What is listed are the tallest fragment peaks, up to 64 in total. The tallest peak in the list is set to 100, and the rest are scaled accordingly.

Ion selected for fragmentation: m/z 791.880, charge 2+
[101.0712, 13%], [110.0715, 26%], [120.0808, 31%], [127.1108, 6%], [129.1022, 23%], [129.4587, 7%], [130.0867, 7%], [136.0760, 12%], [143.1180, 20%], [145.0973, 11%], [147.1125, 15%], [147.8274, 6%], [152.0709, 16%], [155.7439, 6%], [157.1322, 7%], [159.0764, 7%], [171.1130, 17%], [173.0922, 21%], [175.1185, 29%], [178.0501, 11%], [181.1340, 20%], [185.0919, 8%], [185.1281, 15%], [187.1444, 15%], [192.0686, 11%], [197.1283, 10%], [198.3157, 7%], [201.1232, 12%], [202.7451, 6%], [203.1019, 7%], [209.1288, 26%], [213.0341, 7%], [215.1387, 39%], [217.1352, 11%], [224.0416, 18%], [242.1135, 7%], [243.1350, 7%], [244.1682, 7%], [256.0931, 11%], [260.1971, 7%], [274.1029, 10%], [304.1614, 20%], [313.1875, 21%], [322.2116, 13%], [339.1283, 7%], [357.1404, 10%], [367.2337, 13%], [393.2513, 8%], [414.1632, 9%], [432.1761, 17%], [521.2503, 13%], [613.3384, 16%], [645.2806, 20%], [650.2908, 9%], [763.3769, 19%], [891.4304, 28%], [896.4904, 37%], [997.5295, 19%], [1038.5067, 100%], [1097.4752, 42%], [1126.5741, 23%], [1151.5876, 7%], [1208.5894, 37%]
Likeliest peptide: GDTTGIFQLESAGMR
Confidence: firm, 99%
Could also be: nothing close
PTMs: none
Formula: C66H107N19O24S
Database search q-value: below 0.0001
Source protein: DNA polymerase III subunit alpha (dnaE, O34623)
Order not fixed by the main ion series: G1-T3, T4-G5, S11-M14
Explained peaks: imm Q at 101.0712, imm F at 120.0808, y1 at 175.1185, b3-18 at 256.0931, b3 at 274.1029, b4-18 at 357.1404, b5-18 at 414.1632, b5 at 432.1761, y5 at 521.2503, y6 at 650.2908, y7 at 763.3769, y8 at 891.4304, y9 at 1038.5067, y10 at 1151.5876

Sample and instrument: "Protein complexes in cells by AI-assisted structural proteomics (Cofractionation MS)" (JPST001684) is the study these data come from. The biological material was derived from Bacillus subtilis subsp. subtilis str. 168. Conditions of this sample: strain: 168. Enzymatic digestion was performed using trypsin. The peptides were measured on Q Exactive.